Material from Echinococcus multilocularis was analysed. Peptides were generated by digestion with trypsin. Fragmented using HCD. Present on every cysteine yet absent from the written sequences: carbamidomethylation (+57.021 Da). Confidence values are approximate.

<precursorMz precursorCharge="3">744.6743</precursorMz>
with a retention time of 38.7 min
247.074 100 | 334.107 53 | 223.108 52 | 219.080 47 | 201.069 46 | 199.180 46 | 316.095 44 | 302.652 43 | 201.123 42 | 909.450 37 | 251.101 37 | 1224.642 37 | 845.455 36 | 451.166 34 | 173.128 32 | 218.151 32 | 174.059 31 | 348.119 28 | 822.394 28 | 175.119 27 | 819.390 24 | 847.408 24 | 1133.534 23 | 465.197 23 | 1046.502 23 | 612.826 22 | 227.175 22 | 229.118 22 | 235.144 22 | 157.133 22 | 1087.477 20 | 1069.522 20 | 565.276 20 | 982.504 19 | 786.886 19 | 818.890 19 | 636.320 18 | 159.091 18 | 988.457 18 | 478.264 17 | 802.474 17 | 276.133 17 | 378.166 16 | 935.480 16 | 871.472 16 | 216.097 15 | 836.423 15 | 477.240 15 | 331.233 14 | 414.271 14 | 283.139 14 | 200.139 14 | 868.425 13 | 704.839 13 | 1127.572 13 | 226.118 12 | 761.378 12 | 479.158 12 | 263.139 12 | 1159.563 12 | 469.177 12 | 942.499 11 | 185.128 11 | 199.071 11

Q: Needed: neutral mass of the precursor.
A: It is 2231.001 Da, since (m/z − 1.00728) × 3 gives that value.

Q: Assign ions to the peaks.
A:
* 218.15 = y2 +AK
* 331.23 = y3 +L
* 478.26 = y4 +M(+15.99)
* 909.45 = y9
* 1046.50 = y10 +H
* 1133.53 = y11 +S
* 704.84 = y13++ +FQ
* 761.38 = y14++ +L
* 818.89 = y15++ +D
* 868.43 = y16++ +V
* 247.07 = b2 +MD
* 334.11 = b3 +S
* 200.14 = y2-H2O
* 201.12 = y2-NH3
* 414.27 = y4-CH4SO
* 845.46 = y9-CH4SO
* 982.50 = y10-CH4SO
* 836.42 = y16-CH4SO++
* 316.10 = b3-H2O
* 479.16 = b4-H2O
* 219.08 = a2
* 378.17 = int YVD
* 465.20 = int DSYV
* 819.39 = y15++ isotope

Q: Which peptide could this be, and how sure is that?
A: MDSYVDLFQSHGGSMVM(+15.99)LAK (probable); else MDSYVDLFQSHGGSM(+15.99)VMLAK (unlikely)
Positional isomers that this scan does not fully resolve.

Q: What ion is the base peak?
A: The peak at m/z 247.074 is the ion b2, which here means the first 2 residues (MD), charge 1+.

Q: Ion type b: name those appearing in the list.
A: b2 and b3.